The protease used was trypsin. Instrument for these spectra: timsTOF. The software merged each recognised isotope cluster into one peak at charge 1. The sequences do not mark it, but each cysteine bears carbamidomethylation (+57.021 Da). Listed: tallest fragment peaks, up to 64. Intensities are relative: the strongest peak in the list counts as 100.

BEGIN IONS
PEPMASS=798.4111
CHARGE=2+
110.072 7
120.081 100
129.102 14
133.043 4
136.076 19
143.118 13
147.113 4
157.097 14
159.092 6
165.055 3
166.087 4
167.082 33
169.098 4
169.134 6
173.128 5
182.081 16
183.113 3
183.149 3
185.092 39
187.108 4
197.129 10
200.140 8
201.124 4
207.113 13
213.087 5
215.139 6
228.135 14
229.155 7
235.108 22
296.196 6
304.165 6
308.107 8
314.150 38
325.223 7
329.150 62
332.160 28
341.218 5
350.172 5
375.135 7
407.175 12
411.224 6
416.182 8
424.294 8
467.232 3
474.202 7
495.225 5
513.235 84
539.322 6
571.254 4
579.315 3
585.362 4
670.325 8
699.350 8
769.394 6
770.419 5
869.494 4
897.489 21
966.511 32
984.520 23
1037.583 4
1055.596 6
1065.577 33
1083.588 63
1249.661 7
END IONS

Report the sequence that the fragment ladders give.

The neutral mass calculated from the precursor m/z 798.4111 and charge 2+ is 1594.808 Da.

In the y series, reading runs from the C-terminus and begins at water plus a proton (19.018):
y1 182.081: +163.063 = Y
y2 329.150: +147.069 = F
y3 416.182: +87.032 = S
y4 513.235: +97.053 = P
Subtracting the last y ion from MH+: 1082.58 = unidentified residues

The b series is read from the N-terminus and starts from a proton (1.007):
b(n) 325.223: +324.216 = unidentified residues
b(n) 424.294: +99.071 = V
b(n) 539.322: +115.028 = D
b(n) 699.350: +160.028 = C(+57.02)
b(n) 897.489: +198.139 = maybe V + V
b(n) 984.520: +87.031 = S
b(n) 1083.588: +99.068 = V

Result: <324.216>VDC<198.139>SVPSFY, incomplete where a mass is shown.

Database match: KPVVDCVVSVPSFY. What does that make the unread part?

KPV weighs 324.216, for the gap of 324.216.
VV weighs 198.137, for the gap of 198.139.
Calculated mass 1594.807 Da; observed 1594.808 Da.

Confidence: 0.99
Identified fragments: F immonium at 120.081 | C(cam) immonium at 133.043 | Y immonium at 136.076 | int. PS-28 at 157.097 | int. PS-18 at 167.082 | int. VS-18 at 169.098 | int. PV-28 at 169.134 | y1 at 182.081 | int. PS at 185.092 | int. VS at 187.108 | int. PV at 197.129 | int. SF-28 at 207.113 | int. SF at 235.108 | int. PVV at 296.196 | int. PSF-18 at 314.150 | b3 at 325.223 | y2 at 329.150 | int. PSF at 332.160 | int. VDC at 375.135 | int. PVVD at 411.224 | y3 at 416.182 | b4 at 424.294 | int. VVDC at 474.202 | y4-18 at 495.225 | y4 at 513.235 | b5 at 539.322 | int. PVVDC at 571.254 | int. PVVDCV at 670.325 | b6 at 699.350 | a8 at 869.494 | b8 at 897.489 | b9-18 at 966.511 | b9 at 984.520 | a10 at 1055.596 | b10-18 at 1065.577 | b10 at 1083.588 | b12-18 at 1249.661